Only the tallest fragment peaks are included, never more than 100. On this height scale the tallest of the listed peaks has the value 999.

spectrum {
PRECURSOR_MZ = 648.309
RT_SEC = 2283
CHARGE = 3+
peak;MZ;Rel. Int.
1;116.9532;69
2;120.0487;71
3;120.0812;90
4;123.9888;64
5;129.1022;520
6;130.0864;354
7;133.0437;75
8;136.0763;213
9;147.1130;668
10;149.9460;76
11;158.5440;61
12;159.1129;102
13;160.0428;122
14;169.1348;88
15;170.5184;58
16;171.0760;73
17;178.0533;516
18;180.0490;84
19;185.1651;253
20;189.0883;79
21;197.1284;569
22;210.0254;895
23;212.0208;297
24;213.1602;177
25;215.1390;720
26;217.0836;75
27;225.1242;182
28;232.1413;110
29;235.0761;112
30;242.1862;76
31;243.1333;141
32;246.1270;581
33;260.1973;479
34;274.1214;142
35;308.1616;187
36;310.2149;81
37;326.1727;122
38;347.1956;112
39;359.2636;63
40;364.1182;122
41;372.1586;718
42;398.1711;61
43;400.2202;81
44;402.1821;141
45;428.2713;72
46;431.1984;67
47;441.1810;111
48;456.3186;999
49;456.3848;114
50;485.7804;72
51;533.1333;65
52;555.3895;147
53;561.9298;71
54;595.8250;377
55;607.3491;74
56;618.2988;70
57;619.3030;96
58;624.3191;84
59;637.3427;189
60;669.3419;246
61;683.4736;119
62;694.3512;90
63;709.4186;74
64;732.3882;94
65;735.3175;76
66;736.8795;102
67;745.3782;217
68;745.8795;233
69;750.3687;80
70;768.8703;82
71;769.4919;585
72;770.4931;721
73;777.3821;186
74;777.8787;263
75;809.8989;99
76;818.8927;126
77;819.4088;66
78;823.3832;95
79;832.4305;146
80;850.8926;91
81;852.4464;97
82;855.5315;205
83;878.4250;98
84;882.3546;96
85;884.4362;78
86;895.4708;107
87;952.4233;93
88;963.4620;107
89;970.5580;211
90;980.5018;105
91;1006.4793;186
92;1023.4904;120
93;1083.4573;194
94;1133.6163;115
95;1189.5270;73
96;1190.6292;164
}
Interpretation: ELM[+15.9949]SEM[+15.9949]GYDGDKVPVIK
Certainty: high
Mods: oxidation on M3 and oxidation on M6
Chemical formula: C83H135N19O30S2
Theoretical neutral mass: 1941.9064 Da
Matched intensity: 47%
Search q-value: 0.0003
Precursor neutral mass: 1941.905 Da
Peak assignments:
147.1130 → y1
260.1973 → y2
359.2636 → y3
456.3186 → y4
555.3895 → y5
683.4736 → y6
855.5315 → y8
428.2713 → y8²⁺
970.5580 → y9
485.7804 → y9²⁺
1133.6163 → y10
1190.6292 → y11
595.8250 → y11²⁺
669.3419 → y12²⁺
777.3821 → y14²⁺
850.8926 → y15²⁺
243.1333 → b2
129.1022 → y1-H2O
130.0864 → y1-NH3
242.1862 → y2-H2O
637.3427 → y12-CH4SO²⁺
745.3782 → y14-CH4SO²⁺
768.8703 → y14-NH3²⁺
225.1242 → b2-H2O
326.1727 → b3-CH4SO
372.1586 → b3-H2O
215.1390 → a2
310.2149 → internal PVI
364.1182 → internal M[+15.9949]SE
400.2202 → internal GDKV
136.0763 → immonium Y
745.8795 → y14-CH4SO²⁺ isotope
777.8787 → y14²⁺ isotope

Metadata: Proteolysis was carried out with trypsin. Spectra were acquired by HCD fragmentation; the instrument was Q Exactive.